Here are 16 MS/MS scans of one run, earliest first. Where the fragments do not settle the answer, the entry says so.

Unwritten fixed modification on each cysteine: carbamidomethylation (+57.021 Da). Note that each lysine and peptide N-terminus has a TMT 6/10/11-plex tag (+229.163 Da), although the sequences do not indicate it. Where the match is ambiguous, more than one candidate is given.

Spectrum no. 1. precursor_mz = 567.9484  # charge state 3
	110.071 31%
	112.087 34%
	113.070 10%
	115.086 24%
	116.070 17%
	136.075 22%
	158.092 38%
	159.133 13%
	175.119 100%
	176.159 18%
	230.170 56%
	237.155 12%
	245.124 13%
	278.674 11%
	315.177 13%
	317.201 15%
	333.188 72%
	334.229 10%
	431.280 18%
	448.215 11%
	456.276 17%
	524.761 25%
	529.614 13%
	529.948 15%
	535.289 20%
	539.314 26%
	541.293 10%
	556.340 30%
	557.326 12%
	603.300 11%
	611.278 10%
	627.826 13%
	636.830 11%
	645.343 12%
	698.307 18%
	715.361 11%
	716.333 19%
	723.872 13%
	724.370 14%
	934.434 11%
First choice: SRTPPRS(+79.97)YN(+0.98)ASR 55%
Annotation: 112.087 [Imm-R-NH3], 136.075 [Imm-Y], 158.092 [y1-NH3], 175.119 [y1], 230.170 [whole tag], 237.155 [b2 2+], 245.124 [y2-NH3], 278.674 [b3-H2O 2+], 315.177 [y3-H2O], 317.201 [b1], 333.188 [y3], 448.215 [y4], 456.276 [b2-NH3], 535.289 [precursor-H3PO4 3+], 556.340 [b3-H2O], 557.326 [b3-NH3], 611.278 [y5]

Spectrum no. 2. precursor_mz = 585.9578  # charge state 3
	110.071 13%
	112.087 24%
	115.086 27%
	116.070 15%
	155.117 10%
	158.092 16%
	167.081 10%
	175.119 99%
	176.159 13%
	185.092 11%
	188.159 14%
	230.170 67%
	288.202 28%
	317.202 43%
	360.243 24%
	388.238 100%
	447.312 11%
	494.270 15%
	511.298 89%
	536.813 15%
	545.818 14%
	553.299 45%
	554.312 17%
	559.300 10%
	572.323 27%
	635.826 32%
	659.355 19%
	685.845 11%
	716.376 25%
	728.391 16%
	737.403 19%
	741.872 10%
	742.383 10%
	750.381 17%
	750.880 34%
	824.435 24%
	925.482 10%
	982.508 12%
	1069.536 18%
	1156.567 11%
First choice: SAPSSGTSSRPGS(+79.97)IR 95%
Cleavage: one end was not made by the enzyme
Annotation: 112.087 [Imm-R-NH3], 158.092 [y1-NH3], 167.081 [internal-PS-H2O], 175.119 [y1], 185.092 [internal-PS], 230.170 [whole tag], 288.202 [y2], 317.202 [b1], 360.243 [a2], 388.238 [b2], 511.298 [y5-H3PO4], 553.299 [precursor-H3PO4 3+], 554.312 [b4-H2O], 572.323 [b4], 635.826 [y13-H3PO4 2+], 659.355 [b5], 685.845 [b13-H3PO4 2+], 716.376 [b6], 742.383 [b14-H3PO4 2+]

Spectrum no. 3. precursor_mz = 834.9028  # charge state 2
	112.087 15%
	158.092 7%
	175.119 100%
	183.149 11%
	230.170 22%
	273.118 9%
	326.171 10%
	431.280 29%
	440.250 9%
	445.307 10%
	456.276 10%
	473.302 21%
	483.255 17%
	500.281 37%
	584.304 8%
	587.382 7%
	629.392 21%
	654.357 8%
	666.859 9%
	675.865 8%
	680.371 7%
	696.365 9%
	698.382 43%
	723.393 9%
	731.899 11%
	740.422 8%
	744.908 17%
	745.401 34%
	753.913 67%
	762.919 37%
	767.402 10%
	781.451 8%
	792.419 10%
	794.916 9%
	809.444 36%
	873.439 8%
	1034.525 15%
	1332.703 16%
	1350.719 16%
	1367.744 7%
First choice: SRPSM(+15.99)S(+79.97)PTPLDR 85%
Cleavage: one end was not made by the enzyme
Annotation: 112.087 [Imm-R-NH3], 158.092 [y1-NH3], 175.119 [y1], 230.170 [whole tag], 273.118 [y2-NH3], 326.171 [internal-PLD], 445.307 [a2], 456.276 [b2-NH3], 473.302 [b2], 483.255 [y4-NH3], 500.281 [y4], 584.304 [y5-NH3], 680.371 [y6-H2O], 698.382 [y6], 740.422 [b5-CH4SO], 767.402 [y7-H3PO4], 873.439 [b6-H3PO4]

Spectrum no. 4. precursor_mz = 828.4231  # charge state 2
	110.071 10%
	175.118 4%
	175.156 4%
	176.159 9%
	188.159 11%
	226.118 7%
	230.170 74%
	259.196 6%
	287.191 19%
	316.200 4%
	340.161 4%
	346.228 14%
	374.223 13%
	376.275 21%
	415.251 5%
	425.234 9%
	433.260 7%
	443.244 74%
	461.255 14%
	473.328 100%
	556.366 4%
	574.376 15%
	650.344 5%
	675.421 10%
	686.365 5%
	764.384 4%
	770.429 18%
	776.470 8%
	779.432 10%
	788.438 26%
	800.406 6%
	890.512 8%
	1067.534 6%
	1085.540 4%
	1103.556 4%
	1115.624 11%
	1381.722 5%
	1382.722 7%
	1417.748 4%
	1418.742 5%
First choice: GSS(+79.97)PQNTTTPK 80%; alternatively GSSPQNT(+79.97)TTPK 15%
Annotation (top candidate): 226.118 [internal-PQ], 230.170 [whole tag], 259.196 [a1], 287.191 [b1], 340.161 [internal-PQN], 346.228 [a2], 374.223 [b2], 376.275 [y1], 443.244 [b3-H3PO4], 473.328 [y2], 556.366 [y3-H2O], 574.376 [y3], 675.421 [y4], 776.470 [y5], 779.432 [precursor-H3PO4 2+], 890.512 [y6], 1085.540 [b9-H3PO4], 1115.624 [y8]

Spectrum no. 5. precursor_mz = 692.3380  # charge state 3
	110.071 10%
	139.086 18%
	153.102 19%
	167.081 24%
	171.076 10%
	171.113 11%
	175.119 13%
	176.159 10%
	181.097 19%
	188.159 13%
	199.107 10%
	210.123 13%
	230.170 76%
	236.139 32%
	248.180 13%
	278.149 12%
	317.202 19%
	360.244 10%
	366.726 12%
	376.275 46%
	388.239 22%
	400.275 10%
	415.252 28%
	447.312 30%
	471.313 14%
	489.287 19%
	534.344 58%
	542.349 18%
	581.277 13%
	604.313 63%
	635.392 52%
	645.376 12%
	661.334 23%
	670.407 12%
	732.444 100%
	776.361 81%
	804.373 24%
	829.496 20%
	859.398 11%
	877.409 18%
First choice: SATDGN(+0.98)T(+79.97)STTPPTSAK 85%
Annotation: 171.113 [internal-TP-CO], 181.097 [internal-TP-H2O], 199.107 [internal-TP], 230.170 [whole tag], 317.202 [b1], 360.244 [a2], 366.726 [y5 2+], 376.275 [y1], 388.239 [b2], 415.252 [y6 2+], 447.312 [y2], 489.287 [b3], 534.344 [y3], 604.313 [b4], 635.392 [y4], 661.334 [b5], 732.444 [y5], 776.361 [b6], 829.496 [y6], 859.398 [b7-H3PO4]

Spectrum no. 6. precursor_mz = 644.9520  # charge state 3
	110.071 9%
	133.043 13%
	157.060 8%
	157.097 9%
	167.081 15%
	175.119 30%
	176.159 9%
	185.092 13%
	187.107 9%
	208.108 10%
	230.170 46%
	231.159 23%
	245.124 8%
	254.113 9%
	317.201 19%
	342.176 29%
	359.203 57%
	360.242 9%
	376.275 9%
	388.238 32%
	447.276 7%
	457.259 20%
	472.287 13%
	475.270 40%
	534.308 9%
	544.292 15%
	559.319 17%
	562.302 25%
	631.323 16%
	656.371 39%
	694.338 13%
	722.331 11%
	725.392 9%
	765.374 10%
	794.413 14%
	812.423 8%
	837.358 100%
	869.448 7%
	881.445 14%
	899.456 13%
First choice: SASSCDVSSS(+79.97)PSLPSR 90%; alternatively SASSCDVSS(+79.97)SPSLPSR 5%
Annotation (top candidate): 133.043 [Imm-C(cam)], 157.097 [internal-PS-CO], 167.081 [internal-PS-H2O], 175.119 [y1], 185.092 [internal-PS], 187.107 [internal-VS], 230.170 [whole tag], 245.124 [y2-NH3], 317.201 [b1], 342.176 [y3-NH3], 359.203 [y3], 360.242 [a2], 388.238 [b2], 447.276 [a3], 457.259 [b3-H2O], 472.287 [y4], 475.270 [b3], 534.308 [a4], 544.292 [b4-H2O], 559.319 [y5], 562.302 [b4], 656.371 [y6], 694.338 [a5], 722.331 [b5], 725.392 [y7-H3PO4], 812.423 [y8-H3PO4], 837.358 [b6], 899.456 [y9-H3PO4]

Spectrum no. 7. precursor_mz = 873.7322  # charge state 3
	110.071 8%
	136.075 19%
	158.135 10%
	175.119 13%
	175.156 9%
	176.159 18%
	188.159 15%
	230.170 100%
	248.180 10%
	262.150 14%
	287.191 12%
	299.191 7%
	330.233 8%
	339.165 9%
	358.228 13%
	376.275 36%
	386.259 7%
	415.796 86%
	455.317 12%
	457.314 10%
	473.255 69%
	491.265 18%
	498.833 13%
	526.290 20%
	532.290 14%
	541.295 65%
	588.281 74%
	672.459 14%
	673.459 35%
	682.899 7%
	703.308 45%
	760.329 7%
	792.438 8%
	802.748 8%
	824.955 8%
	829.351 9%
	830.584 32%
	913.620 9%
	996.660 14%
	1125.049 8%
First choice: GADN(+0.98)DGS(+79.97)GS(+79.97)ESGYTTPKK 45%
Annotation: 136.075 [Imm-Y], 230.170 [whole tag], 287.191 [b1], 330.233 [a2], 358.228 [b2], 376.275 [y1], 415.796 [y3 2+], 455.317 [internal-PK], 457.314 [y4-H2O 2+], 473.255 [b3], 588.281 [b4], 703.308 [b5], 760.329 [b6], 829.351 [b7-H3PO4], 830.584 [y3], 913.620 [y4-H2O]

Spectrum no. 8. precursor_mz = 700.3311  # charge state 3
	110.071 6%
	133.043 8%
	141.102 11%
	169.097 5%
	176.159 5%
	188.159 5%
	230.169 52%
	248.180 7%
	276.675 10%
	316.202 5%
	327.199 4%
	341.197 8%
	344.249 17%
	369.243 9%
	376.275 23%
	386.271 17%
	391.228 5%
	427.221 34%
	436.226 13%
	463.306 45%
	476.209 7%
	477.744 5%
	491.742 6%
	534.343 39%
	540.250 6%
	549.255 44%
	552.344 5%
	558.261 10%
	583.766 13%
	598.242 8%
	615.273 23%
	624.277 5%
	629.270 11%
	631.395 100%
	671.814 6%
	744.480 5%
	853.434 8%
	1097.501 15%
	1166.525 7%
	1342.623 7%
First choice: RPS(+79.97)EGDEDCLPASK 99%
Cleavage: one end was not made by the enzyme
Annotation: 133.043 [Imm-C(cam)], 141.102 [internal-PA-CO], 169.097 [internal-PA], 230.169 [whole tag], 276.675 [b3-H3PO4 2+], 316.202 [y4 2+], 341.197 [b4-H3PO4 2+], 376.275 [y1], 386.271 [b1], 427.221 [b6-H3PO4 2+], 463.306 [y2], 476.209 [b6 2+], 491.742 [b7-H3PO4 2+], 534.343 [y3], 549.255 [b8-H3PO4 2+], 552.344 [b3-H3PO4], 598.242 [b8 2+], 629.270 [b9-H3PO4 2+], 631.395 [y4], 744.480 [y5], 853.434 [b6-H3PO4], 1097.501 [b8-H3PO4]

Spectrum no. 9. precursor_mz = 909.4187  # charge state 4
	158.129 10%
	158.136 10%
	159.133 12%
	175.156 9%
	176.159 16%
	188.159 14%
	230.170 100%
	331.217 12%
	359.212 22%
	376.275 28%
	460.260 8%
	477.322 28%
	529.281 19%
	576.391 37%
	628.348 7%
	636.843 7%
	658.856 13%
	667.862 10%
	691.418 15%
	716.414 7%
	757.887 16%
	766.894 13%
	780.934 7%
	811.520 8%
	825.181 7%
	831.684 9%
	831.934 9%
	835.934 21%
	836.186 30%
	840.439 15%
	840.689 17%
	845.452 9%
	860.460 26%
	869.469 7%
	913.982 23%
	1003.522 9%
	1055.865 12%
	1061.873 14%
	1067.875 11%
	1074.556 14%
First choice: ETS(+79.97)VSKEDT(+79.97)DHEEKAS(+79.97)NEDVTK 55%; alternatively ETSVS(+79.97)KEDT(+79.97)DHEEKAS(+79.97)NEDVTK 25%; alternatively ETS(+79.97)VS(+79.97)KEDTDHEEKAS(+79.97)NEDVTK 20%
Annotation (top candidate): 230.170 [whole tag], 331.217 [a1], 359.212 [b1], 376.275 [y1], 460.260 [b2], 477.322 [y2], 529.281 [b3-H3PO4], 576.391 [y3], 628.348 [b4-H3PO4], 658.856 [b8-H3PO4 2+], 691.418 [y4], 716.414 [y9-H3PO4 2+], 780.934 [y10-H3PO4 2+], 845.452 [y11-H3PO4 2+], 913.982 [y12-H3PO4 2+], 1003.522 [y7-H3PO4], 1074.556 [y8-H3PO4]

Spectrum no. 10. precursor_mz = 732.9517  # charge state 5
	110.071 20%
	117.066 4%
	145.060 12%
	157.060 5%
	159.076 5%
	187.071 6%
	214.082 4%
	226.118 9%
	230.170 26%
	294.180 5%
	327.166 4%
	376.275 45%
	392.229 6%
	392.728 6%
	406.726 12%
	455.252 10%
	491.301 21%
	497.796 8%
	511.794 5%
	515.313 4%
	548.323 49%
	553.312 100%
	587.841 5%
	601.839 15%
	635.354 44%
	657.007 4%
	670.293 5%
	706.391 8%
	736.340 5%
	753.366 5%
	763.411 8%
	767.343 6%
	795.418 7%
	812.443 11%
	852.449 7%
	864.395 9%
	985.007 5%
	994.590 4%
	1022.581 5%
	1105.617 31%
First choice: ERPAEPLT(+79.97)PPPSYGHQPQTGSGESSGASGDK as its M+1 isotope 90%
Annotation: 110.071 [Imm-H], 117.066 [internal-GS-CO], 145.060 [internal-GS], 159.076 [internal-TG], 187.071 [internal-GE], 226.118 [internal-QP], 230.170 [whole tag], 327.166 [internal-PQT], 376.275 [y1], 406.726 [b5 2+], 455.252 [b6 2+], 491.301 [y2], 511.794 [b7 2+], 515.313 [b2], 548.323 [y3], 553.312 [b8-H3PO4 2+], 601.839 [b9-H3PO4 2+], 635.354 [y4], 670.293 [internal-PSYGHQ], 706.391 [y5], 763.411 [y6], 795.418 [b5-NH3], 812.443 [b5], 852.449 [b14-H3PO4 2+], 985.007 [b16-H3PO4 2+], 994.590 [a7], 1022.581 [b7], 1105.617 [b8-H3PO4]

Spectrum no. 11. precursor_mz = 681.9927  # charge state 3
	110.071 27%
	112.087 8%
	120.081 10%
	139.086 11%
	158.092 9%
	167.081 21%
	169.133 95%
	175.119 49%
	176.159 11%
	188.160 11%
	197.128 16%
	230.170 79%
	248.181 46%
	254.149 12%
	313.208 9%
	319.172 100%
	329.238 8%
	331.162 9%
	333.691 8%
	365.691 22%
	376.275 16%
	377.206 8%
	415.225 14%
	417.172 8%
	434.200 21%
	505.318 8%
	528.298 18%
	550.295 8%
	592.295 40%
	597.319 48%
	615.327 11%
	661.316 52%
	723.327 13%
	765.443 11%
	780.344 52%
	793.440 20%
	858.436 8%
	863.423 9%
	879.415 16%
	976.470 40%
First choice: unknown

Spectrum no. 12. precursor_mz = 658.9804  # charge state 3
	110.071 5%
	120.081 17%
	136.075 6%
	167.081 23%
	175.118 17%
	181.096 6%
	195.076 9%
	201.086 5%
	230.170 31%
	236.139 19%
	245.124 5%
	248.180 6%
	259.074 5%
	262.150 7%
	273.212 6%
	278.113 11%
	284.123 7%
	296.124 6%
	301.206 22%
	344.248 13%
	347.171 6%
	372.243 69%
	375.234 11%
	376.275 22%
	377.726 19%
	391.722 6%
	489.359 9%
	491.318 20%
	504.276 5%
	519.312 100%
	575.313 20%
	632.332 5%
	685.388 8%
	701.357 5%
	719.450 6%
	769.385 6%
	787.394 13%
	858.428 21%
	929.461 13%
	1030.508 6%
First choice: AAFPS(+79.97)PTAAEM(+15.99)AEISR as its M+1 isotope 95%
Annotation: 120.081 [Imm-F], 175.118 [y1], 201.086 [internal-AE], 230.170 [whole tag], 245.124 [y2-NH3], 262.150 [y2], 273.212 [a1], 301.206 [b1], 344.248 [a2], 372.243 [b2], 375.234 [y3], 491.318 [a3], 504.276 [y4], 519.312 [b3], 575.313 [y5], 685.388 [b5-H3PO4], 787.394 [y7-CH4SO], 858.428 [y8-CH4SO], 929.461 [y9-CH4SO], 1030.508 [y10-CH4SO]

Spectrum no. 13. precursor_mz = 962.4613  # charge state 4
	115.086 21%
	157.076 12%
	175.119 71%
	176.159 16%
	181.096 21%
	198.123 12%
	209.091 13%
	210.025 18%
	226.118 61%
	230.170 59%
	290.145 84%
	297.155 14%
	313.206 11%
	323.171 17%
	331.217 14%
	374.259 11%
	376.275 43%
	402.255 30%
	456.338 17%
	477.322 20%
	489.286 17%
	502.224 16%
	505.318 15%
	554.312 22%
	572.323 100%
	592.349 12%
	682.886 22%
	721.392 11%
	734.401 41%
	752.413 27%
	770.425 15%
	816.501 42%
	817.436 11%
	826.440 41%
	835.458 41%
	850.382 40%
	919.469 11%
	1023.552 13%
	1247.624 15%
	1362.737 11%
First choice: TAST(+79.97)PTPPQT(+79.97)GGGLEPQAN(+0.98)GETPQVAVIVRPDDR 70%; alternatively TAST(+79.97)PTPPQTGGGLEPQANGET(+79.97)PQVAVIVRPDDR as its M+1 isotope 10%
Annotation (top candidate): 175.119 [y1], 198.123 [internal-PQ-CO], 226.118 [internal-PQ], 230.170 [whole tag], 290.145 [y2], 297.155 [internal-PQA], 323.171 [internal-PPQ], 331.217 [b1], 374.259 [a2], 402.255 [b2], 489.286 [b3], 502.224 [y4], 572.323 [b4-H3PO4], 682.886 [y12 2+], 770.425 [b6-H3PO4], 817.436 [y15-H2O 2+], 826.440 [y15 2+], 850.382 [b6-H2O], 919.469 [y17 2+], 1023.552 [y9-NH3]

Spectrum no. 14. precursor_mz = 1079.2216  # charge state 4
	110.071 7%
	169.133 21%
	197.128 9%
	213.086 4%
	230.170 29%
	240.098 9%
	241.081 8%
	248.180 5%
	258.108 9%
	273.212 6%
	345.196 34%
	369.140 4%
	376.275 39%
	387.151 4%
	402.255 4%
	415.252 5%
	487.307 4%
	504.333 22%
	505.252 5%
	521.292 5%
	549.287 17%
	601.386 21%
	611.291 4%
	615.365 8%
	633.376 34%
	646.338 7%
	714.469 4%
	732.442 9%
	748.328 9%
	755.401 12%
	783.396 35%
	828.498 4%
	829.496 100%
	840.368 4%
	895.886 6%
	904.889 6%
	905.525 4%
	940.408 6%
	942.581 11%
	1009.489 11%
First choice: N(+0.98)GFPHPEPDCNPS(+79.97)EAAS(+79.97)EESNSEIEQEIPVEQK 90%
Annotation: 110.071 [Imm-H], 169.133 [internal-PV-CO], 197.128 [internal-PV], 213.086 [internal-PD], 230.170 [whole tag], 240.098 [internal-EQ-H2O], 258.108 [internal-EQ], 345.196 [b1], 369.140 [internal-EQE-H2O], 376.275 [y1], 387.151 [internal-EQE], 415.252 [y5 2+], 487.307 [y2-NH3], 504.333 [y2], 505.252 [b7 2+], 521.292 [a3], 549.287 [b3], 611.291 [b9 2+], 615.365 [y3-H2O], 633.376 [y3], 646.338 [b4], 732.442 [y4], 748.328 [b11 2+], 755.401 [a5], 783.396 [b5], 829.496 [y5], 895.886 [b14-H3PO4 2+], 942.581 [y6], 1009.489 [b7]

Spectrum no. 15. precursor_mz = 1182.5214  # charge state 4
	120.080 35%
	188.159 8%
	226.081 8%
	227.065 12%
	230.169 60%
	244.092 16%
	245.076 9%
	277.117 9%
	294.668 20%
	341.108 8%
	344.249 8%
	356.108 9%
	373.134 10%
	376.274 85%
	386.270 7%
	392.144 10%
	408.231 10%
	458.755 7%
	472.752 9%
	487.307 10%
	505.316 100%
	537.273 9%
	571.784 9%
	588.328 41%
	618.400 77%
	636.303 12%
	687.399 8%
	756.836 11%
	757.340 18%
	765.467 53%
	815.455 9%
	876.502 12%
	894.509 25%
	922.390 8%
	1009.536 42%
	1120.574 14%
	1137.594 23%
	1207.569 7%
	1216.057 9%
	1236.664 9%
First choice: RSDVQEES(+79.97)EGSDTDDNKDS(+79.97)AAFEDNEVQDEFLEK as its M+2 isotope 35%; alternatively RSDVQEES(+79.97)EGS(+79.97)DTDDNKDSAAFEDNEVQDEFLEK as its M+2 isotope 30%; alternatively RSDVQEES(+79.97)EGSDT(+79.97)DDNKDSAAFEDNEVQDEFLEK as its M+2 isotope 25%
Annotation (top candidate): 120.080 [Imm-F], 226.081 [internal-NE-H2O], 227.065 [internal-ED-H2O], 230.169 [whole tag], 244.092 [internal-NE], 245.076 [internal-ED], 277.117 [internal-FE], 294.668 [b3 2+], 373.134 [internal-QDE], 376.274 [y1], 386.270 [b1], 392.144 [internal-FED], 408.231 [b5 2+], 472.752 [b6 2+], 487.307 [y2-H2O], 505.316 [y2], 537.273 [b7 2+], 571.784 [b8-H3PO4 2+], 588.328 [b3], 618.400 [y3], 636.303 [b9-H3PO4 2+], 687.399 [b4], 765.467 [y4], 815.455 [b5], 876.502 [y5-H2O], 894.509 [y5], 1009.536 [y6], 1120.574 [y7-NH3], 1137.594 [y7], 1236.664 [y8]

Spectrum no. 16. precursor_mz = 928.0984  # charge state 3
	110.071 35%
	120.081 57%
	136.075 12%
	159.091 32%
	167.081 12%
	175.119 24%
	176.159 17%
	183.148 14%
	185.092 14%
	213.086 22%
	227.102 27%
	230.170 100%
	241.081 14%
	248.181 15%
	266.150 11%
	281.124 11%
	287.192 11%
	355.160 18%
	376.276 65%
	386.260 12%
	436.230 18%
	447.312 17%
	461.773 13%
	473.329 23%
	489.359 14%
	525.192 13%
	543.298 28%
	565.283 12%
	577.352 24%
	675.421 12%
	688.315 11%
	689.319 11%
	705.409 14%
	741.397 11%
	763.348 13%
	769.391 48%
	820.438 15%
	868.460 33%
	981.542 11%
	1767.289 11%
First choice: SPEPEVLS(+79.97)T(+79.97)QEDLFDQSNK as its M+1 isotope 90%
Annotation: 120.081 [Imm-F], 230.170 [whole tag], 376.276 [y1], 386.260 [a2], 543.298 [b3], 577.352 [y3], 705.409 [y4], 741.397 [a5], 769.391 [b5], 820.438 [y5], 868.460 [b6], 981.542 [b7]

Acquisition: The sample analysed here came from Homo sapiens. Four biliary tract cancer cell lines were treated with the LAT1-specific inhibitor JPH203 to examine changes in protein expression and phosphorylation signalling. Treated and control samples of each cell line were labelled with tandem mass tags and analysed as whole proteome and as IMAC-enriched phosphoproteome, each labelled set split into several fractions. Protease for the digest: trypsin. MS instrument: Q Exactive.